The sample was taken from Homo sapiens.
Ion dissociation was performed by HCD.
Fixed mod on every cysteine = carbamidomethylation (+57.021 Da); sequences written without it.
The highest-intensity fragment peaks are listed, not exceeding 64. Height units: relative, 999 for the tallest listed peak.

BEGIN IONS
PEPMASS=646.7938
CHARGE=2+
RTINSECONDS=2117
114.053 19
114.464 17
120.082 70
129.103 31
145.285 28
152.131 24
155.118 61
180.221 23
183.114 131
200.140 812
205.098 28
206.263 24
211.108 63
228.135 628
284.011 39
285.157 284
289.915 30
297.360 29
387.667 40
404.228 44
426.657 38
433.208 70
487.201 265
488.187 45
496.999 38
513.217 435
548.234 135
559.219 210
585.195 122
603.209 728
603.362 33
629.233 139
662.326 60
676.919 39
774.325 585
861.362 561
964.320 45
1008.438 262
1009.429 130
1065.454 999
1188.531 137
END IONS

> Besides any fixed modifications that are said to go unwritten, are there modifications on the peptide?
Modifications to report: none.

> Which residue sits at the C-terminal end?
Glutamate, symbol E.

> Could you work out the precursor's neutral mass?
It comes to 1291.573 Da, via (m/z − 1.00728) × 2.

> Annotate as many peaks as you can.
y3 +REE = 433.208, y4 +D = 548.234, y6 +PE = 774.325, y6 2+ = 387.667, y7 +S = 861.362, y8 +F = 1008.438, y9 +G = 1065.454, b2 +NL = 228.135, b3 +G = 285.157, b2-NH3 = 211.108, a2 = 200.140, int. GF = 205.098, immonium F = 120.082

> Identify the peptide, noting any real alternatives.
- NLGFSPEDREE (prob. 99%)

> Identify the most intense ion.
It is y9 at m/z 1065.454: the last 9 residues (GFSPEDREE), charge 1+.

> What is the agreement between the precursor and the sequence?
Against the calculated m/z of 646.7913, the error is +3.9 ppm.

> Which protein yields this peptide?
Bifunctional 3'-phosphoadenosine 5'-phosphosulfate synthase 1 (PAPSS1, O43252), residues 98 to 108.

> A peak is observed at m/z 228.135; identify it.
For m/z 228.135, the assignment is b2: the first 2 residues (NL), charge 1+.